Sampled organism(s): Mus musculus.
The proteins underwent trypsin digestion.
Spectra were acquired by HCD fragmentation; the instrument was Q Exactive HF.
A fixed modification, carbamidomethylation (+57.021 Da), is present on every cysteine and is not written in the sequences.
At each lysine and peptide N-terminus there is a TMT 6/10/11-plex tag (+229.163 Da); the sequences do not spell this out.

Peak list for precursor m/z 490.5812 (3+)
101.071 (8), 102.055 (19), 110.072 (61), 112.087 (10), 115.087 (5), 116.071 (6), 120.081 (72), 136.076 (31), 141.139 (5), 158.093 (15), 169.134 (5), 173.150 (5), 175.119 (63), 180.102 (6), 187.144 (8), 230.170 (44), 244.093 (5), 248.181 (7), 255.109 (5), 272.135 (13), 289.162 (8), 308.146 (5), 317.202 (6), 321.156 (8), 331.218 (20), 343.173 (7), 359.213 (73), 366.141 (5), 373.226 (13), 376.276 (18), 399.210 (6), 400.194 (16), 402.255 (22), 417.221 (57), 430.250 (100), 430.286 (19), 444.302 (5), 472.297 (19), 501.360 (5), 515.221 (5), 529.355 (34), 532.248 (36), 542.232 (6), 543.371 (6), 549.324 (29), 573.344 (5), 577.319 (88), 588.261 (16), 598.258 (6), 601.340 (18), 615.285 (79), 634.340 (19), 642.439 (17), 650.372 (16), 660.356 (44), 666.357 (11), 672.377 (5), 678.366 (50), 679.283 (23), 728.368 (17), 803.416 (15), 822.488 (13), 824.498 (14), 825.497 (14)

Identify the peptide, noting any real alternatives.
EAFTIM[Oxidation]DQNR
Posterior probability: 0.99

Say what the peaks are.
- imm. Q, 101.071
- imm. E, 102.055
- imm. R-NH3, 112.087
- imm. F, 120.081
- y1-NH3, 158.093
- y1, 175.119
- intact tag, 230.170
- internal DQ, 244.093
- y2-NH3, 272.135
- y2, 289.162
- a1, 331.218
- b1, 359.213
- y3-H2O, 399.210
- y3-NH3, 400.194
- a2, 402.255
- y3, 417.221
- b2, 430.250
- y4-NH3, 515.221
- y4, 532.248
- a3, 549.324
- b3, 577.319
- y5-CH4SO, 615.285
- a4, 650.372
- b4-H2O, 660.356
- b4, 678.366
- y5, 679.283
- y6-CH4SO, 728.368

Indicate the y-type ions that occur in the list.
y1, y2, y3, y4 and y5.

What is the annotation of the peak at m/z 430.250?
The peak at m/z 430.250 is the ion b2, which here means the first 2 residues (EA), charge 1+.